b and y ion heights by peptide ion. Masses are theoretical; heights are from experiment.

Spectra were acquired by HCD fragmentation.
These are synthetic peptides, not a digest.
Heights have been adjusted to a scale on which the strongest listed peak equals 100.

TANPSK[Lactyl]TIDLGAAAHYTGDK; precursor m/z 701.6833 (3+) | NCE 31
m=147.113;h=100.0 y1
m=173.092;h=22.1 b2
m=287.135;h=6.0 b3
m=319.161;h=2.8 y3
m=360.669;h=4.0 y6²⁺
m=384.188;h=2.6 b4
m=396.188;h=1.8 y7²⁺
m=420.209;h=5.7 y4
m=431.706;h=3.1 y8²⁺
m=467.225;h=1.5 y9²⁺
m=495.736;h=6.0 y10²⁺
m=552.278;h=3.1 y11²⁺
m=583.272;h=4.7 y5
m=609.791;h=6.2 y12²⁺
m=666.333;h=1.7 y13²⁺
m=716.857;h=1.5 y14²⁺
m=720.331;h=8.2 y6
m=791.368;h=5.6 y7
m=816.915;h=1.3 y15²⁺
m=842.420;h=0.8 b16²⁺
m=860.431;h=1.9 y16²⁺
m=862.405;h=6.6 y8
m=908.957;h=1.1 y17²⁺
m=933.442;h=1.2 y9
m=990.464;h=9.1 y10
m=1103.548;h=1.9 y11
m=1218.575;h=5.9 y12
m=1331.659;h=6.6 y13
m=1432.707;h=1.3 y14

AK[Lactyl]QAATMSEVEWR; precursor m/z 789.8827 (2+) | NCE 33
m=175.119;h=100.0 y1
m=272.160;h=55.7 b2
m=361.198;h=23.2 y2
m=400.219;h=38.4 b3
m=403.196;h=11.0 y6²⁺
m=471.256;h=14.2 b4
m=805.384;h=29.0 y6
m=936.424;h=23.7 y7
m=1037.472;h=50.7 y8
m=1108.509;h=32.7 y9
m=1179.546;h=30.9 y10
m=1307.605;h=23.9 y11

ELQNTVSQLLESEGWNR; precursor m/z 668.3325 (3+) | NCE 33
m=175.119;h=17.6 y1
m=243.134;h=15.8 b2
m=289.162;h=11.3 y2
m=371.193;h=17.4 b3
m=475.241;h=10.9 y3
m=532.263;h=66.5 y4
m=586.283;h=14.5 b5
m=659.823;h=1.7 y11²⁺
m=661.305;h=24.6 y5
m=685.352;h=12.1 b6
m=748.337;h=86.0 y6
m=772.384;h=2.5 b7
m=877.380;h=100.0 y7
m=900.442;h=11.9 b8
m=990.464;h=48.4 y8
m=1013.526;h=18.2 b9
m=1103.548;h=14.3 y9
m=1126.610;h=12.7 b10
m=1318.639;h=6.2 y11

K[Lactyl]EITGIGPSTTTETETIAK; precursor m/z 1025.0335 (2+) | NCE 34
m=147.113;h=8.8 y1
m=218.150;h=12.8 y2
m=330.166;h=100.0 b2
m=331.234;h=10.2 y3
m=432.282;h=7.1 y4
m=443.250;h=43.3 b3
m=601.319;h=27.7 b5
m=662.372;h=14.0 y6
m=892.462;h=9.6 y8
m=993.510;h=9.1 y9
m=1094.558;h=7.5 y10
m=1278.642;h=29.2 y12
m=1335.664;h=72.1 y13
m=1448.748;h=12.1 y14
m=1505.769;h=14.0 y15
m=1606.817;h=15.3 y16